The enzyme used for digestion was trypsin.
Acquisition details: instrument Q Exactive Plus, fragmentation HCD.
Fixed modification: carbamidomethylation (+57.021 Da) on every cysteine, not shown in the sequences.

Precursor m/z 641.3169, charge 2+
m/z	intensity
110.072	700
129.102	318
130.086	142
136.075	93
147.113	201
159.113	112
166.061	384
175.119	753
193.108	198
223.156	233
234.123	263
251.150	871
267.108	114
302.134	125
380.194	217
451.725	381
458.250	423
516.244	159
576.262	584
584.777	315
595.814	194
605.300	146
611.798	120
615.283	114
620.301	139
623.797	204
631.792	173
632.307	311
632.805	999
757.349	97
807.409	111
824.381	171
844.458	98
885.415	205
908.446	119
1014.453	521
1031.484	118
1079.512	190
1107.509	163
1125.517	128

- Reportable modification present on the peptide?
  No reportable modification.

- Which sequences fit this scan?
  LHEQCRPWR
Estimated confidence: 0.99

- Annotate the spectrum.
  175.12 y1 | 458.25 y3 | 451.73 y6(2+) | 1031.48 y7 | 516.24 y7(2+) | 584.78 y8(2+) | 251.15 b2 | 380.19 b3 | 824.38 b6 | 1107.51 b8 | 757.35 y5-17 | 885.42 y6-17 | 1014.45 y7-17 | 576.26 y8-17(2+) | 223.16 a2 | 632.31 parent-18(2+) | 632.81 parent-17(2+) | 267.11 internal HE | 110.07 imm(H)

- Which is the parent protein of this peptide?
  Folate receptor alpha (FOLR1, P15328), residues 53 to 61.

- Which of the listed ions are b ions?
  b2, b3, b6 and b8.